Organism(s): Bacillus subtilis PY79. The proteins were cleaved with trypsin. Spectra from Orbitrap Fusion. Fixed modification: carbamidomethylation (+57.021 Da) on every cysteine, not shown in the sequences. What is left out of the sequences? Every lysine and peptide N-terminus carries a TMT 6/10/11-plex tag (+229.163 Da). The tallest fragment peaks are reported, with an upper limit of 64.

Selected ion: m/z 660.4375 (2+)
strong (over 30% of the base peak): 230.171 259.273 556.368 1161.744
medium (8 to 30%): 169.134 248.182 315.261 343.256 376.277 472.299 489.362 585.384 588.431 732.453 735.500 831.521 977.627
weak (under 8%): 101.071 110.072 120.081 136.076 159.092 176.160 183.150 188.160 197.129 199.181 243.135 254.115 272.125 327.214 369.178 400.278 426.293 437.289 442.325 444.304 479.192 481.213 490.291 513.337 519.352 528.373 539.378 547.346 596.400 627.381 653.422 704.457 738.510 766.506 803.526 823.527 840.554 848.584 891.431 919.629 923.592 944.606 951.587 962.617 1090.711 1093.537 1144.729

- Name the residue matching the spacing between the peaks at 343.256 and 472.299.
  A gap of 129.043 fits glutamate (E), residue mass 129.043.

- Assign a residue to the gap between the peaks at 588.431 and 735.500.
  Gap: 147.069 | Match: phenylalanine (F) | Residue mass: 147.068

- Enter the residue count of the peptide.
  A total of 7 residues.

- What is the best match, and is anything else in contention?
  LELFVLK 0.95; else IELFVIK 0.05
I/L variants: identical fragment masses.

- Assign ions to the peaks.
  Imm-F at 120.081 | cleaved tag at 230.171 | a1 at 315.261 | b1 at 343.256 | y1 at 376.277 | a2 at 444.304 | b2 at 472.299 | y2 at 489.362 | b3 at 585.384 | y3 at 588.431 | a4 at 704.457 | b4 at 732.453 | y4 at 735.500 | a5 at 803.526 | b5 at 831.521 | y5 at 848.584 | b6 at 944.606 | y6 at 977.627

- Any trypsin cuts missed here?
  There are none.